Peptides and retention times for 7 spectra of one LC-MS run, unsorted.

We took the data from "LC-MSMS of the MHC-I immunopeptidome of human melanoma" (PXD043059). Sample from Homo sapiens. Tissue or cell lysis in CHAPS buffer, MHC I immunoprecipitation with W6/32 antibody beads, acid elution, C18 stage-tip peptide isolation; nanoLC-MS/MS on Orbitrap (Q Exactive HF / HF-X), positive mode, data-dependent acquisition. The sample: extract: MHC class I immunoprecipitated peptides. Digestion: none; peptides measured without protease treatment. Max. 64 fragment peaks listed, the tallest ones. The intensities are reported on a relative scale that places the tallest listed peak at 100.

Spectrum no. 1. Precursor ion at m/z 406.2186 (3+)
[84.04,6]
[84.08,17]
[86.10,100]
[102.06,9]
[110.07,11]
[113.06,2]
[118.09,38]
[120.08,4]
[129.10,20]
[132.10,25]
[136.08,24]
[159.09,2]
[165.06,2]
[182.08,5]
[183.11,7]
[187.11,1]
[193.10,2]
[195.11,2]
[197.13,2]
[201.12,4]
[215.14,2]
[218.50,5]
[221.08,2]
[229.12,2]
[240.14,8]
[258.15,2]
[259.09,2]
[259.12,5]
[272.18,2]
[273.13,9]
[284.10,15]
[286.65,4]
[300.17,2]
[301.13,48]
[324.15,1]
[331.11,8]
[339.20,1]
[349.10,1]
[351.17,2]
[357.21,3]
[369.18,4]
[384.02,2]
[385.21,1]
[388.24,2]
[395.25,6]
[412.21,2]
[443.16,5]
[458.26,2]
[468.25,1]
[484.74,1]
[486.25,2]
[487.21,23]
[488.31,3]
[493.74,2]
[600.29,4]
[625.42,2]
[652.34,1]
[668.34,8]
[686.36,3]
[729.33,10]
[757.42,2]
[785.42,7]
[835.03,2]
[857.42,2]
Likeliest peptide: YHWLEKEVI
Probability correct: 99%
Fragment matches:
[84.04,6] (immonium E-H2O)
[84.08,17] (immonium K-NH3)
[86.10,100] (immonium L/I)
[102.06,9] (immonium E)
[110.07,11] (immonium H)
[113.06,2] (unknown)
[118.09,38] (unknown)
[120.08,4] (unknown)
[129.10,20] (unknown)
[132.10,25] (y1)
[136.08,24] (immonium Y)
[159.09,2] (immonium W)
[165.06,2] (unknown)
[182.08,5] (unknown)
[183.11,7] (unknown)
[187.11,1] (unknown)
[193.10,2] (unknown)
[195.11,2] (unknown)
[197.13,2] (unknown)
[201.12,4] (int(EV-CO))
[215.14,2] (unknown)
[218.50,5] (unknown)
[221.08,2] (unknown)
[229.12,2] (int(EV))
[240.14,8] (int(EK-H2O))
[258.15,2] (int(EK))
[259.09,2] (unknown)
[259.12,5] (unknown)
[272.18,2] (unknown)
[273.13,9] (a2)
[284.10,15] (unknown)
[286.65,4] (unknown)
[300.17,2] (y5-H2O++)
[301.13,48] (b2)
[324.15,1] (int(HW))
[331.11,8] (unknown)
[339.20,1] (int(KEV-H2O))
[349.10,1] (unknown)
[351.17,2] (unknown)
[357.21,3] (int(KEV))
[369.18,4] (unknown)
[384.02,2] (unknown)
[385.21,1] (unknown)
[388.24,2] (unknown)
[395.25,6] (unknown)
[412.21,2] (unknown)
[443.16,5] (unknown)
[458.26,2] (unknown)
[468.25,1] (unknown)
[484.74,1] (b7-H2O++)
[486.25,2] (int(EKEV))
[487.21,23] (b3)
[488.31,3] (y4)
[493.74,2] (b7++)
[600.29,4] (b4)
[625.42,2] (unknown)
[652.34,1] (unknown)
[668.34,8] (unknown)
[686.36,3] (unknown)
[729.33,10] (b5)
[757.42,2] (unknown)
[785.42,7] (unknown)
[835.03,2] (unknown)
[857.42,2] (b6)
Eluted at 67.5 min

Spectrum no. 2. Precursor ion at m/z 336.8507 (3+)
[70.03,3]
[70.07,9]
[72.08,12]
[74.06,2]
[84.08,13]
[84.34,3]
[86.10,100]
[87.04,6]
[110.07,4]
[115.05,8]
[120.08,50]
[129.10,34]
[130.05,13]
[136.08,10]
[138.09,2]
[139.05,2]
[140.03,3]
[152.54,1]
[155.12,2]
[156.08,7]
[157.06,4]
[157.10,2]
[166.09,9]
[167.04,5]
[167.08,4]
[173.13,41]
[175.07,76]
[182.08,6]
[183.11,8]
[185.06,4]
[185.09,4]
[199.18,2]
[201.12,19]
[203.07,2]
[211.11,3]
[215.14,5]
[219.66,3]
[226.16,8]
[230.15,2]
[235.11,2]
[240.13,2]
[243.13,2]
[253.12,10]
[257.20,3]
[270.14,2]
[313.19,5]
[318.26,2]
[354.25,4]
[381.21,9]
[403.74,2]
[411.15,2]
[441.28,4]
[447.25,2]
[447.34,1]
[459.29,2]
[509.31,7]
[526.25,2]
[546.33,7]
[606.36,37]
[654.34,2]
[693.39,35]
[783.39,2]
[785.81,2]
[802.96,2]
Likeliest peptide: DSISPKKSF
Probability correct: 99%
Fragment matches:
[70.03,3] (unknown)
[70.07,9] (immonium P)
[72.08,12] (unknown)
[74.06,2] (unknown)
[84.08,13] (immonium K-NH3)
[84.34,3] (unknown)
[86.10,100] (immonium L/I)
[87.04,6] (unknown)
[110.07,4] (unknown)
[115.05,8] (unknown)
[120.08,50] (immonium F)
[129.10,34] (unknown)
[130.05,13] (unknown)
[136.08,10] (unknown)
[138.09,2] (unknown)
[139.05,2] (unknown)
[140.03,3] (unknown)
[152.54,1] (unknown)
[155.12,2] (unknown)
[156.08,7] (unknown)
[157.06,4] (unknown)
[157.10,2] (int(SP-CO))
[166.09,9] (y1)
[167.04,5] (unknown)
[167.08,4] (int(SP-H2O))
[173.13,41] (int(SI-CO))
[175.07,76] (a2)
[182.08,6] (unknown)
[183.11,8] (int(SI-H2O))
[185.06,4] (b2-H2O)
[185.09,4] (int(SP))
[199.18,2] (unknown)
[201.12,19] (int(SI))
[203.07,2] (b2)
[211.11,3] (unknown)
[215.14,5] (unknown)
[219.66,3] (unknown)
[226.16,8] (int(PK))
[230.15,2] (unknown)
[235.11,2] (y2-H2O)
[240.13,2] (unknown)
[243.13,2] (unknown)
[253.12,10] (y2)
[257.20,3] (int(KK))
[270.14,2] (unknown)
[313.19,5] (int(SPK))
[318.26,2] (unknown)
[354.25,4] (int(PKK))
[381.21,9] (y3)
[403.74,2] (y7++)
[411.15,2] (unknown)
[441.28,4] (int(SPKK))
[447.25,2] (y8++)
[447.34,1] (unknown)
[459.29,2] (unknown)
[509.31,7] (y4)
[526.25,2] (unknown)
[546.33,7] (unknown)
[606.36,37] (y5)
[654.34,2] (unknown)
[693.39,35] (y6)
[783.39,2] (unknown)
[785.81,2] (unknown)
[802.96,2] (unknown)
Eluted at 36.9 min

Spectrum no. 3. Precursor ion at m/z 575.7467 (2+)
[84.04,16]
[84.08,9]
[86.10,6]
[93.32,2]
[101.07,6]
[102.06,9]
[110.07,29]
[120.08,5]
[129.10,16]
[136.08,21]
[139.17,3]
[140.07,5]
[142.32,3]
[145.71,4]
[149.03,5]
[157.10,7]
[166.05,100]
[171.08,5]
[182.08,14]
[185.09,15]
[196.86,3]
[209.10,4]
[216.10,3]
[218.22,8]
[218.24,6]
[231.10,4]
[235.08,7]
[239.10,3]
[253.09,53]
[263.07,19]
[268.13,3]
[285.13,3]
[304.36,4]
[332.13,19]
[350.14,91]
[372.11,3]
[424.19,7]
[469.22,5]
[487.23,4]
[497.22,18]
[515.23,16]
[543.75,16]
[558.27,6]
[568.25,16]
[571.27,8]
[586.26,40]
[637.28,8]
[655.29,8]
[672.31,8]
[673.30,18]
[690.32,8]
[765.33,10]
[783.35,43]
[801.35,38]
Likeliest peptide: ETFHASQPSM[Oxidation]
Probability correct: 99%
Fragment matches:
[84.04,16] (immonium E-H2O)
[84.08,9] (unknown)
[86.10,6] (unknown)
[93.32,2] (unknown)
[101.07,6] (immonium Q)
[102.06,9] (a1)
[110.07,29] (immonium H)
[120.08,5] (immonium F)
[129.10,16] (unknown)
[136.08,21] (unknown)
[139.17,3] (unknown)
[140.07,5] (unknown)
[142.32,3] (unknown)
[145.71,4] (unknown)
[149.03,5] (unknown)
[157.10,7] (int(PS-CO))
[166.05,100] (y1)
[171.08,5] (unknown)
[182.08,14] (unknown)
[185.09,15] (int(PS))
[196.86,3] (unknown)
[209.10,4] (int(HA))
[216.10,3] (int(SQ))
[218.22,8] (unknown)
[218.24,6] (unknown)
[231.10,4] (b2)
[235.08,7] (y2-H2O)
[239.10,3] (unknown)
[253.09,53] (y2)
[263.07,19] (unknown)
[268.13,3] (unknown)
[285.13,3] (int(FH))
[304.36,4] (unknown)
[332.13,19] (y3-H2O)
[350.14,91] (y3)
[372.11,3] (unknown)
[424.19,7] (int(HASQ))
[469.22,5] (unknown)
[487.23,4] (a4)
[497.22,18] (b4-H2O)
[515.23,16] (b4)
[543.75,16] (parent-CH4SO++)
[558.27,6] (a5)
[568.25,16] (b5-H2O)
[571.27,8] (unknown)
[586.26,40] (b5)
[637.28,8] (unknown)
[655.29,8] (b6-H2O)
[672.31,8] (unknown)
[673.30,18] (b6)
[690.32,8] (unknown)
[765.33,10] (unknown)
[783.35,43] (b7-H2O)
[801.35,38] (unknown)
Eluted at 32.9 min

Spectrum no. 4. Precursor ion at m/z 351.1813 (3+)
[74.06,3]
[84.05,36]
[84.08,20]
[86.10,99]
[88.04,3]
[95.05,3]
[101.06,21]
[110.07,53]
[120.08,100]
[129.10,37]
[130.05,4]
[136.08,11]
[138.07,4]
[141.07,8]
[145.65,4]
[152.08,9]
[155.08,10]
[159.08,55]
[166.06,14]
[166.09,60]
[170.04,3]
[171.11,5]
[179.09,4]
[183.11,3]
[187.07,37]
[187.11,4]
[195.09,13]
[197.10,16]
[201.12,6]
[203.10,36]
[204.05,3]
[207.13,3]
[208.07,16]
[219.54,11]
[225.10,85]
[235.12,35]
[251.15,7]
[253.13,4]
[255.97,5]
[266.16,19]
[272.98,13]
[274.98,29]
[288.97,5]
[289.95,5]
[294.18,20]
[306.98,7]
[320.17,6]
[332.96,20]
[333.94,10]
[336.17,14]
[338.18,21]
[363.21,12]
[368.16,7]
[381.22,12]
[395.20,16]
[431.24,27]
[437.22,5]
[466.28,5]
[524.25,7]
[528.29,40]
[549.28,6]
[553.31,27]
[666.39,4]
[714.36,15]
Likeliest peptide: SHLGEPHKF
Probability correct: 99%
Fragment matches:
[74.06,3] (unknown)
[84.05,36] (immonium E-H2O)
[84.08,20] (immonium K-NH3)
[86.10,99] (immonium L/I)
[88.04,3] (unknown)
[95.05,3] (unknown)
[101.06,21] (unknown)
[110.07,53] (immonium H)
[120.08,100] (immonium F)
[129.10,37] (unknown)
[130.05,4] (unknown)
[136.08,11] (unknown)
[138.07,4] (unknown)
[141.07,8] (unknown)
[145.65,4] (unknown)
[152.08,9] (unknown)
[155.08,10] (unknown)
[159.08,55] (int(GE-CO))
[166.06,14] (unknown)
[166.09,60] (y1)
[170.04,3] (unknown)
[171.11,5] (int(LG))
[179.09,4] (unknown)
[183.11,3] (unknown)
[187.07,37] (int(GE))
[187.11,4] (unknown)
[195.09,13] (unknown)
[197.10,16] (a2)
[201.12,6] (unknown)
[203.10,36] (unknown)
[204.05,3] (unknown)
[207.13,3] (int(PH-CO))
[208.07,16] (unknown)
[219.54,11] (unknown)
[225.10,85] (b2)
[235.12,35] (int(PH))
[251.15,7] (int(HL))
[253.13,4] (unknown)
[255.97,5] (unknown)
[266.16,19] (int(HK))
[272.98,13] (unknown)
[274.98,29] (unknown)
[288.97,5] (unknown)
[289.95,5] (unknown)
[294.18,20] (y2)
[306.98,7] (unknown)
[320.17,6] (b3-H2O)
[332.96,20] (unknown)
[333.94,10] (unknown)
[336.17,14] (unknown)
[338.18,21] (b3)
[363.21,12] (int(PHK))
[368.16,7] (unknown)
[381.22,12] (unknown)
[395.20,16] (b4)
[431.24,27] (y3)
[437.22,5] (int(HLGE))
[466.28,5] (unknown)
[524.25,7] (b5)
[528.29,40] (y4)
[549.28,6] (unknown)
[553.31,27] (unknown)
[666.39,4] (unknown)
[714.36,15] (y6)
Eluted at 29.3 min

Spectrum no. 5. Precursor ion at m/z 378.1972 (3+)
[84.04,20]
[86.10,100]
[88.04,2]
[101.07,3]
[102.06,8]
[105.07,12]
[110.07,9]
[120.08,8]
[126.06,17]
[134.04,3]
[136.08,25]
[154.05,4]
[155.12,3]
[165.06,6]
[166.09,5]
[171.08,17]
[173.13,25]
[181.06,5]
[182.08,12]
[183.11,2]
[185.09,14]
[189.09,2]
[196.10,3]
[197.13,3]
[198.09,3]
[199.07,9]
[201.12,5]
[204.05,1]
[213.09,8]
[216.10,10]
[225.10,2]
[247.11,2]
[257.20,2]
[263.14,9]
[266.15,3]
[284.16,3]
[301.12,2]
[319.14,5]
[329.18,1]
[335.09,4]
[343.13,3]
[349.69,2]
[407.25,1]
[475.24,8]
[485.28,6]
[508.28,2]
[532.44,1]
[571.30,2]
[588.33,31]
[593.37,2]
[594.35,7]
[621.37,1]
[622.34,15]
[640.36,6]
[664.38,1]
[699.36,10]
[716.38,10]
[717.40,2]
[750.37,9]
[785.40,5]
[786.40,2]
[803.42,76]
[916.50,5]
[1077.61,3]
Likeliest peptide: ESISQLRHY
Probability correct: 99%
Fragment matches:
[84.04,20] (unknown)
[86.10,100] (immonium L/I)
[88.04,2] (unknown)
[101.07,3] (immonium Q)
[102.06,8] (a1)
[105.07,12] (unknown)
[110.07,9] (immonium H)
[120.08,8] (unknown)
[126.06,17] (unknown)
[134.04,3] (unknown)
[136.08,25] (immonium Y)
[154.05,4] (unknown)
[155.12,3] (unknown)
[165.06,6] (unknown)
[166.09,5] (unknown)
[171.08,17] (unknown)
[173.13,25] (int(SI-CO))
[181.06,5] (unknown)
[182.08,12] (y1)
[183.11,2] (int(SI-H2O))
[185.09,14] (unknown)
[189.09,2] (a2)
[196.10,3] (unknown)
[197.13,3] (unknown)
[198.09,3] (int(SQ-H2O))
[199.07,9] (b2-H2O)
[201.12,5] (int(SI))
[204.05,1] (unknown)
[213.09,8] (unknown)
[216.10,10] (int(SQ))
[225.10,2] (unknown)
[247.11,2] (unknown)
[257.20,2] (unknown)
[263.14,9] (unknown)
[266.15,3] (unknown)
[284.16,3] (unknown)
[301.12,2] (unknown)
[319.14,5] (y2)
[329.18,1] (int(ISQ))
[335.09,4] (unknown)
[343.13,3] (unknown)
[349.69,2] (unknown)
[407.25,1] (int(LRH))
[475.24,8] (y3)
[485.28,6] (int(SQLR))
[508.28,2] (unknown)
[532.44,1] (unknown)
[571.30,2] (y4-NH3)
[588.33,31] (y4)
[593.37,2] (unknown)
[594.35,7] (unknown)
[621.37,1] (unknown)
[622.34,15] (unknown)
[640.36,6] (unknown)
[664.38,1] (unknown)
[699.36,10] (y5-NH3)
[716.38,10] (y5)
[717.40,2] (unknown)
[750.37,9] (unknown)
[785.40,5] (y6-H2O)
[786.40,2] (y6-NH3)
[803.42,76] (y6)
[916.50,5] (y7)
[1077.61,3] (unknown)
Eluted at 43.4 min

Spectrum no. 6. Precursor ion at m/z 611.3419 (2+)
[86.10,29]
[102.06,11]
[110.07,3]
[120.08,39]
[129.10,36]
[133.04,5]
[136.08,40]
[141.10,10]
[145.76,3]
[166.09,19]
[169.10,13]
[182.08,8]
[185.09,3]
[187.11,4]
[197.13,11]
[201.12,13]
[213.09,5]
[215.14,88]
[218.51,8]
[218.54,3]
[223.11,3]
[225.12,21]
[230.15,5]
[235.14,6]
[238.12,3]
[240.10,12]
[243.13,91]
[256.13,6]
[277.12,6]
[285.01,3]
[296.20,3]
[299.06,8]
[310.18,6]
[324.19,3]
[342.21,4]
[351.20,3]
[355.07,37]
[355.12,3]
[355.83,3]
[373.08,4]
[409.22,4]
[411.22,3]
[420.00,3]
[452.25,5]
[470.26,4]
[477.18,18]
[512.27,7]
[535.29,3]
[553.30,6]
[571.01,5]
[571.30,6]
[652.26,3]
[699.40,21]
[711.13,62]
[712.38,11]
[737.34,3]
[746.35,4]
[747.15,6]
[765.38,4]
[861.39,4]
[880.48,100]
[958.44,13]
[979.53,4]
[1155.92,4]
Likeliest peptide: ELVPASLTTKY
Probability correct: 99%
Fragment matches:
[86.10,29] (immonium L/I)
[102.06,11] (a1)
[110.07,3] (unknown)
[120.08,39] (unknown)
[129.10,36] (unknown)
[133.04,5] (unknown)
[136.08,40] (immonium Y)
[141.10,10] (int(PA-CO))
[145.76,3] (unknown)
[166.09,19] (unknown)
[169.10,13] (int(PA))
[182.08,8] (y1)
[185.09,3] (unknown)
[187.11,4] (unknown)
[197.13,11] (int(VP))
[201.12,13] (int(SL))
[213.09,5] (unknown)
[215.14,88] (a2)
[218.51,8] (unknown)
[218.54,3] (unknown)
[223.11,3] (unknown)
[225.12,21] (b2-H2O)
[230.15,5] (int(TK))
[235.14,6] (unknown)
[238.12,3] (int(PAS-H2O))
[240.10,12] (unknown)
[243.13,91] (b2)
[256.13,6] (int(PAS))
[277.12,6] (unknown)
[285.01,3] (unknown)
[296.20,3] (unknown)
[299.06,8] (unknown)
[310.18,6] (y2)
[324.19,3] (b3-H2O)
[342.21,4] (b3)
[351.20,3] (unknown)
[355.07,37] (unknown)
[355.12,3] (unknown)
[355.83,3] (unknown)
[373.08,4] (unknown)
[409.22,4] (unknown)
[411.22,3] (y3)
[420.00,3] (unknown)
[452.25,5] (unknown)
[470.26,4] (int(PASLT))
[477.18,18] (unknown)
[512.27,7] (y4)
[535.29,3] (unknown)
[553.30,6] (unknown)
[571.01,5] (unknown)
[571.30,6] (unknown)
[652.26,3] (unknown)
[699.40,21] (unknown)
[711.13,62] (unknown)
[712.38,11] (y6)
[737.34,3] (unknown)
[746.35,4] (unknown)
[747.15,6] (unknown)
[765.38,4] (unknown)
[861.39,4] (unknown)
[880.48,100] (y8)
[958.44,13] (unknown)
[979.53,4] (y9)
[1155.92,4] (unknown)
Eluted at 72.0 min

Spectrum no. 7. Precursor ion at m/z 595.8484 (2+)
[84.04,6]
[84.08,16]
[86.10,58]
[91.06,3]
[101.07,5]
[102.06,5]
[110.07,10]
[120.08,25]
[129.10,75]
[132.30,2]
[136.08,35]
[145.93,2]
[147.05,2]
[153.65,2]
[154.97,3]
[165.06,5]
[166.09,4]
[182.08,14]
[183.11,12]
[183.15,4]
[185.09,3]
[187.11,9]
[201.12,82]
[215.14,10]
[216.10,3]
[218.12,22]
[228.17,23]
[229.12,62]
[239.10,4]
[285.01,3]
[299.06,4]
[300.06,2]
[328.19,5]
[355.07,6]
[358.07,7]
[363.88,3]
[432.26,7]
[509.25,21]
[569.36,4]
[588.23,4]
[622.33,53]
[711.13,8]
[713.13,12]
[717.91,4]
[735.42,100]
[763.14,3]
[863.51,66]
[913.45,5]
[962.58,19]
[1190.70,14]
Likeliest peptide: DIVKLINGRY
Probability correct: 99%
Fragment matches:
[84.04,6] (unknown)
[84.08,16] (immonium K-NH3)
[86.10,58] (immonium L/I)
[91.06,3] (unknown)
[101.07,5] (unknown)
[102.06,5] (unknown)
[110.07,10] (unknown)
[120.08,25] (unknown)
[129.10,75] (unknown)
[132.30,2] (unknown)
[136.08,35] (immonium Y)
[145.93,2] (unknown)
[147.05,2] (unknown)
[153.65,2] (unknown)
[154.97,3] (unknown)
[165.06,5] (unknown)
[166.09,4] (unknown)
[182.08,14] (y1)
[183.11,12] (unknown)
[183.15,4] (unknown)
[185.09,3] (unknown)
[187.11,9] (unknown)
[201.12,82] (a2)
[215.14,10] (unknown)
[216.10,3] (unknown)
[218.12,22] (unknown)
[228.17,23] (int(VK))
[229.12,62] (b2)
[239.10,4] (unknown)
[285.01,3] (unknown)
[299.06,4] (unknown)
[300.06,2] (unknown)
[328.19,5] (b3)
[355.07,6] (unknown)
[358.07,7] (unknown)
[363.88,3] (unknown)
[432.26,7] (y7++)
[509.25,21] (y4)
[569.36,4] (b5)
[588.23,4] (unknown)
[622.33,53] (y5)
[711.13,8] (unknown)
[713.13,12] (unknown)
[717.91,4] (unknown)
[735.42,100] (y6)
[763.14,3] (unknown)
[863.51,66] (y7)
[913.45,5] (unknown)
[962.58,19] (y8)
[1190.70,14] (parent)
Eluted at 70.8 min